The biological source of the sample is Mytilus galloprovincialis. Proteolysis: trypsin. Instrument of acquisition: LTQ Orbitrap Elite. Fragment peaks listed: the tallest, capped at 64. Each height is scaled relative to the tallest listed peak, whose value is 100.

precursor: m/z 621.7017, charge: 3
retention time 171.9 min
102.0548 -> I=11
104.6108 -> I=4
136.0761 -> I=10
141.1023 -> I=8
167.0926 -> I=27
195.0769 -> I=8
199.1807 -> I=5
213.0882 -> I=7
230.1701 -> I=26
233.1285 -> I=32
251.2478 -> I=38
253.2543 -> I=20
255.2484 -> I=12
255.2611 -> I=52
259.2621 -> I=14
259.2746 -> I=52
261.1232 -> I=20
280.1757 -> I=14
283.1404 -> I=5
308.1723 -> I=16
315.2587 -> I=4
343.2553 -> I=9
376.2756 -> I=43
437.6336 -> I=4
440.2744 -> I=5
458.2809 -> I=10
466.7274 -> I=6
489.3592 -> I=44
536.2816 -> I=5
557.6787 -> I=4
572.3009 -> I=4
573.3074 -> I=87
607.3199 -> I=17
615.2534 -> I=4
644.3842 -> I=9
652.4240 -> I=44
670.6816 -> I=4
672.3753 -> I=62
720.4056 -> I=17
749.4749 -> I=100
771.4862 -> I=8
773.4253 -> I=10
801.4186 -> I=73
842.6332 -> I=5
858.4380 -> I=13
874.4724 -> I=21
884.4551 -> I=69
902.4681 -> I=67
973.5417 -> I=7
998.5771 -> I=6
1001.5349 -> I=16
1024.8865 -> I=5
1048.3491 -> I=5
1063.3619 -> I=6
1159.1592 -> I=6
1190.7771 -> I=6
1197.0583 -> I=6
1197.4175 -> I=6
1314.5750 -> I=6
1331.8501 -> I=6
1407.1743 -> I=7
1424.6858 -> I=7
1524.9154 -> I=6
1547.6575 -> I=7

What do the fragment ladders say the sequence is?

The 3+ precursor at m/z 621.7017 corresponds to a neutral mass of 1862.083 Da.

y series, read from the C-terminus, beginning at water plus a proton (19.018):
y1 376.2756: +357.2578 = K(+229.16)
y2 489.3592: +113.0836 = L/I
y3 652.4240: +163.0648 = Y
y4 749.4749: +97.0509 = P
Spacing between the final y ion and MH+: 1113.62 = a gap that this step does not resolve

b ions, from the N-terminus, starting at a proton (1.007):
b1 343.2553: +342.2480 = L/I with the terminal +229.16
b2 458.2809: +115.0256 = D
b3 573.3074: +115.0265 = D
b4 672.3753: +99.0679 = V
b5 801.4186: +129.0433 = E
b6 902.4681: +101.0495 = T
b7 1001.5349: +99.0668 = V

Between the cleavages of b 1001.5349 and y 749.4749, by the precursor mass: 113.09 = L/I

The peptide assignment is [+229.1629]-LDDVETVLPYIK[+229.1629], for which the calculated mass is 1862.081 Da. Note that the steps do not separate L from I.

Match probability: 99%
Ions assigned: 102.0548: immonium E | 136.0761: immonium Y | 230.1701: intact tag | 233.1285: int PY-CO | 261.1232: int PY | 315.2587: a(1) | 343.2553: b(1) | 376.2756: y(1) | 440.2744: b(2)-H2O | 458.2809: b(2) | 489.3592: y(2) | 573.3074: b(3) | 644.3842: a(4) | 652.4240: y(3) | 672.3753: b(4) | 749.4749: y(4) | 773.4253: a(5) | 801.4186: b(5) | 874.4724: a(6) | 884.4551: b(6)-H2O | 902.4681: b(6) | 973.5417: a(7) | 1001.5349: b(7)